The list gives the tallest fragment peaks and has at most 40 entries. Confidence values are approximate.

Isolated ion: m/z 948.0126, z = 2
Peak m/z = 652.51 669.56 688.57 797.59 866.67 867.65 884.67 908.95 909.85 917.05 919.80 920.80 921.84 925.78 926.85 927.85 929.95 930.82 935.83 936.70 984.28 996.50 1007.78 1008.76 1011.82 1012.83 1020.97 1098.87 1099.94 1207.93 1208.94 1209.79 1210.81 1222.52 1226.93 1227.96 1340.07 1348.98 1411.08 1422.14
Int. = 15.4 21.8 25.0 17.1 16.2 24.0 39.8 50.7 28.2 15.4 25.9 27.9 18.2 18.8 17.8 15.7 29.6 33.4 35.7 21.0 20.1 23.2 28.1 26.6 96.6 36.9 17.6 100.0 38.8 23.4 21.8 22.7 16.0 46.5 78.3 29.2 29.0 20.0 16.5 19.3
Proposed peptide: DAALNAIQSPLLDVGIER
Estimated confidence: 0.90
Other contenders: -
Mods: none
Share of listed intensity explained: 52%
Cleavages seen: 6 of 17
Protein match: Uncharacterized protein (SELMODRAFT_84291, D8R4N5)
Protein positions: 236-253
Organism: Selaginella moellendorffii
Residues the ladder does not order: D1-N5, P10-L12, D13-R18
Peaks accounted for: 652.51 b7-NH3, 669.56 b7, 688.57 y6, 797.59 b8, 866.67 b9-H2O, 867.65 b9-NH3, 884.67 b9, 1011.82 y9, 1012.83 y9 isotope, 1098.87 y10, 1099.94 y10 isotope, 1207.93 b12, 1208.94 b12 isotope, 1226.93 y11, 1227.96 y11 isotope, 1340.07 y12, 1411.08 y13

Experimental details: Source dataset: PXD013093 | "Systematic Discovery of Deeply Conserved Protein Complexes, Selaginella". Sample source (organism): Selaginella moellendorffii. The sample: run type: fraction series; material: green tissue; extract: native protein extract, size exclusion chromatography; fraction: SEC fraction 23. Digestion of the proteins employed trypsin. Analysis was carried out on Orbitrap Fusion Lumos. MS2 resolution: low (0.5 m/z tolerance).